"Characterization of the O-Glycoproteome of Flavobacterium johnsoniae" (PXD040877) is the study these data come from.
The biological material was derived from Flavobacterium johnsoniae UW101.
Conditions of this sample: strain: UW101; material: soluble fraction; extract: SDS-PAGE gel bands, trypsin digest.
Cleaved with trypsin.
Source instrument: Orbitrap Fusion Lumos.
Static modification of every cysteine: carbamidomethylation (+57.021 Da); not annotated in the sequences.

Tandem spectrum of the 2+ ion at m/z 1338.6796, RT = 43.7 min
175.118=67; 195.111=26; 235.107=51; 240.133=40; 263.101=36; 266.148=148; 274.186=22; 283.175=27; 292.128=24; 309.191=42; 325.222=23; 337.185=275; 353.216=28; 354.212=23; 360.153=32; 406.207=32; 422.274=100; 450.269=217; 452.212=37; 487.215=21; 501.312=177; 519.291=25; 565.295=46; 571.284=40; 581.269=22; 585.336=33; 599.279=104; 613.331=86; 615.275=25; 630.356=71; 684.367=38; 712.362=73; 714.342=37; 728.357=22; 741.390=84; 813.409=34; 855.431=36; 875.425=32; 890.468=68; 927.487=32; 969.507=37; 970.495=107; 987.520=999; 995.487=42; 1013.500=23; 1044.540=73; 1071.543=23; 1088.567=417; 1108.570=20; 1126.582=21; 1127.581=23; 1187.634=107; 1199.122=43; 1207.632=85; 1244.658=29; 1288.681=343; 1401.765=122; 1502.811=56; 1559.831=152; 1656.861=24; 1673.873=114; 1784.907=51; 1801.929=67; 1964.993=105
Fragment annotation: 175.118 -> y1 +R, 274.186 -> y2 +V, 501.312 -> y5 +GAV, 630.356 -> y6 +E, 890.468 -> y8 +PY, 987.520 -> y9 +P, 1088.567 -> y10 +T, 1187.634 -> y11 +V, 1288.681 -> y12 +T, 1401.765 -> y13 +I, 1502.811 -> y14 +T, 1559.831 -> y15 +G, 1673.873 -> y16 +N, 1801.929 -> y17 +Q, 1964.993 -> y18 +Y, 1207.632 -> y23++, 263.101 -> b2 +DF, 360.153 -> b3 +P, 599.279 -> b6 +PAA, 712.362 -> b7 +I, 875.425 -> b8 +Y, 613.331 -> y6-NH3, 969.507 -> y9-H2O, 970.495 -> y9-NH3, 1071.543 -> y10-NH3, 1656.861 -> y16-NH3, 1784.907 -> y17-NH3, 1199.122 -> y23-NH3++, 581.269 -> b6-H2O, 235.107 -> a2, 571.284 -> a6, 684.367 -> a7, 195.111 -> int PP, 240.133 -> int PAA, 266.148 -> int PPA, 292.128 -> int YQ, 337.185 -> int PPAA, 353.216 -> int PAAI, 450.269 -> int PPAAI, 487.215 -> int PPYE, 615.275 -> int PPYEGA
Call: DFPPAAIYQNGTITVTPPYEGAVVR (confident)
Modified residues: none
Elemental formula: C123H186N30O37
Calculated monoisotopic mass: 2675.3595 Da
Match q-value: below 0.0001
From protein: beta-N-acetylhexosaminidase (Fjoh_4808, A5FAG5)
Position in protein: 525-549
Neutral mass: 2675.345 Da
Stretches of unproven order: D1-F2, P4-A6, P18-Y19, G21-V23